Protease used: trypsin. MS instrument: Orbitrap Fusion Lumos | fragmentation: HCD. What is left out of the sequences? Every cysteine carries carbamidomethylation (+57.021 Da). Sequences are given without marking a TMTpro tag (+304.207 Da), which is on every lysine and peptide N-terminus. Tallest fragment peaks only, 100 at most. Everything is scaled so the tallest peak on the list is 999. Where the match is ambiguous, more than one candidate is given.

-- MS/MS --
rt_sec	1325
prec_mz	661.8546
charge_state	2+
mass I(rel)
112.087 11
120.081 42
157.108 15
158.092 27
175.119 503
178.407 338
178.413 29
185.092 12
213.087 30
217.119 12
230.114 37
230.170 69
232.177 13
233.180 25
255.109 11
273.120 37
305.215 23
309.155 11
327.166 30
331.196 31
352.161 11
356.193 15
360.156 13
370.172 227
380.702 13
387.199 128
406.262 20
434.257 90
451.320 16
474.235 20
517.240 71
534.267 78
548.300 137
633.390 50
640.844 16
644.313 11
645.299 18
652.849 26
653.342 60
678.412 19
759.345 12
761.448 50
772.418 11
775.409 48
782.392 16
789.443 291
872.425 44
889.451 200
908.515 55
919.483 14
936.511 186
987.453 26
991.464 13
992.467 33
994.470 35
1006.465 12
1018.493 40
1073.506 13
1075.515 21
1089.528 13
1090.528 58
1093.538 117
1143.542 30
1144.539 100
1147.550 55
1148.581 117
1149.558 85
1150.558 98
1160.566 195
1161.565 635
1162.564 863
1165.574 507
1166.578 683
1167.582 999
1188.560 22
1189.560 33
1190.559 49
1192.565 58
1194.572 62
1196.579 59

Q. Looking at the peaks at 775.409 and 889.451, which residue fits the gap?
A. Observed 114.042, residue mass 114.043, matched to asparagine (N).

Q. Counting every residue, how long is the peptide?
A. Residues: 8.

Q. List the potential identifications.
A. ENLQFPDR (prob. 95%)

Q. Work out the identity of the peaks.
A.
m/z 175.119: y1
m/z 789.443: b4
m/z 370.172: y3-NH3
m/z 889.451: y7
m/z 936.511: b5
m/z 548.300: b2
m/z 387.199: y3
m/z 1148.581: b7
m/z 434.257: b1
m/z 534.267: y4
m/z 517.240: y4-NH3
m/z 653.342: parent-NH3++
m/z 908.515: a5
m/z 761.448: a4
m/z 633.390: a3
m/z 775.409: y6
m/z 872.425: y7-NH3
m/z 120.081: F immonium
m/z 273.120: y2-NH3
m/z 158.092: y1-NH3
m/z 652.849: parent-H2O++
m/z 305.215: tag ion
m/z 406.262: a1
m/z 645.299: y5-NH3
m/z 356.193: internal NLQ
m/z 157.108: y1-H2O
m/z 919.483: b5-NH3
m/z 360.156: internal FPD
m/z 772.418: b4-NH3
m/z 112.087: R-NH3 immonium
m/z 644.313: y5-H2O